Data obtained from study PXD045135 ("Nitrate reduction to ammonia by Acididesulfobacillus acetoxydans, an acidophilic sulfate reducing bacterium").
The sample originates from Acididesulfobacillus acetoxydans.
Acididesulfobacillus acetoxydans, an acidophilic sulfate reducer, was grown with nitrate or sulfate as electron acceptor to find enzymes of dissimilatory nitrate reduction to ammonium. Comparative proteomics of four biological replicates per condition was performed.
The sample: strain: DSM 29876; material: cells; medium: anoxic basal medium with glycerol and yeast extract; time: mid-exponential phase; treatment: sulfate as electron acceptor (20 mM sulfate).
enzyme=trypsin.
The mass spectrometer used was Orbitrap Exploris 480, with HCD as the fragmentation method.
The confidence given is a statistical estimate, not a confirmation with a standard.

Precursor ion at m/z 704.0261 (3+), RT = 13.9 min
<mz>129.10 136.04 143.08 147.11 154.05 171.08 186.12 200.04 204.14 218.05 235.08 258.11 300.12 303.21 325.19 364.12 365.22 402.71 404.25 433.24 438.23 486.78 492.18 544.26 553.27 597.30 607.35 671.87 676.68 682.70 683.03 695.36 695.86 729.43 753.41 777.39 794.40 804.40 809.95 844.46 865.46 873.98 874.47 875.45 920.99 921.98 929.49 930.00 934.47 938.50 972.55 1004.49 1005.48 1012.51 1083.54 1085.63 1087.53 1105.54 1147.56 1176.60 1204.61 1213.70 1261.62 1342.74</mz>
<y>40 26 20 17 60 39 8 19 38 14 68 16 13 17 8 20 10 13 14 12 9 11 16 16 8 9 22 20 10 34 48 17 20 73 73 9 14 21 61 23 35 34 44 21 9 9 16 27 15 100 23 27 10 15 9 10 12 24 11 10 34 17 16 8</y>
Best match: SM(ox)EQIYEGAIKDPAKQGTK
How sure: high
Competing matches: nothing close
Calculated monoisotopic mass: 2109.0412 Da
Precursor mass error: +7.2 ppm
Intensity explained: 61%
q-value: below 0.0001
Organism: Acididesulfobacillus acetoxydans
Assignments:
mz,ion
129.10,y1-H2O
147.11,y1
171.08,b2-CH4SO
235.08,b2
258.11,EQ internal
300.12,b3-CH4SO
364.12,b3
365.22,y7++
433.24,y4
486.78,y9++
492.18,b4
607.35,y12++
671.87,y13++
682.70,parent-CH4SO+++
683.03,parent-CH4SO+++ iso1
729.43,y7
753.41,y14++
809.95,y15++
844.46,y8
865.46,y16-NH3++
873.98,y16++
874.47,y16++ iso1
929.49,y17-H2O++
930.00,y17-NH3++
938.50,y17++
972.55,y9
1085.63,y10
1213.70,y12
1342.74,y13
Probably co-isolated: RFTGENVAETVGK [z=2] - y2 204.14, y3 303.21, y4 404.25, b7 804.40, b9 1004.49, b11 1204.61, b12 1261.62